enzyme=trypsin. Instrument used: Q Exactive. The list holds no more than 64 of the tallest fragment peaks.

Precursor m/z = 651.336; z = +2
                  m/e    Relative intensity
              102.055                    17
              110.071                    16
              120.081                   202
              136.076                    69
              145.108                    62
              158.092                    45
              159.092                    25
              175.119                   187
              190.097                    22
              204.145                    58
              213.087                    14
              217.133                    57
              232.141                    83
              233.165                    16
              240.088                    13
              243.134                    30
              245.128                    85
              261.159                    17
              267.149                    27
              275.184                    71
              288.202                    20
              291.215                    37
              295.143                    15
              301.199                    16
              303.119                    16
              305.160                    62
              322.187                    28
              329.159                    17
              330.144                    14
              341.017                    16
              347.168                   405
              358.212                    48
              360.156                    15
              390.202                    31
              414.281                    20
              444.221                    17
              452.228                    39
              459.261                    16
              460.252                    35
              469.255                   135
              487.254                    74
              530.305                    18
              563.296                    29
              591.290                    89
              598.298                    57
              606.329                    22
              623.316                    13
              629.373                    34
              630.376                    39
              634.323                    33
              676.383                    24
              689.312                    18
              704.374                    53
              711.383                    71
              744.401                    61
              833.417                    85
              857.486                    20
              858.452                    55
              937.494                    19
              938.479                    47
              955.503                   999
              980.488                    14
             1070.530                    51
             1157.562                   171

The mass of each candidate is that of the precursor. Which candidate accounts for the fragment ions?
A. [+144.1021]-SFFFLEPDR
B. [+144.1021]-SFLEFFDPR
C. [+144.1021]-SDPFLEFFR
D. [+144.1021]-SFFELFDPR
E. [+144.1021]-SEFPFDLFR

Answer C: [+144.1021]-SDPFLEFFR. Compare the matched b and y ions: 3 for A, 3 for B, 15 for C, 3 for D and 5 for E.

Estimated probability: 0.99
Fragment annotation: E immonium = 102.055; F immonium = 120.081; intact tag = 145.108; y1-17 = 158.092; y1 = 175.119; a1 = 204.145; internal DP = 213.087; internal PF-28 = 217.133; b1 = 232.141; internal FL-28 = 233.165; internal LE = 243.134; internal PF = 245.128; internal FL = 261.159; internal FF-28 = 267.149; internal FF = 295.143; y2-17 = 305.160; y2 = 322.187; b2-18 = 329.159; b2 = 347.168; internal PFL = 358.212; internal DPF = 360.156; internal FLE = 390.202; b3 = 444.221; y3-17 = 452.228; y3 = 469.255; internal PFLE = 487.254; a4 = 563.296; b4 = 591.290; y4 = 598.298; internal PFLEF = 634.323; a5 = 676.383; b5 = 704.374; y5 = 711.383; b6 = 833.417; y6 = 858.452; y7-18 = 937.494; y7-17 = 938.479; y7 = 955.503; b7 = 980.488; y8 = 1070.530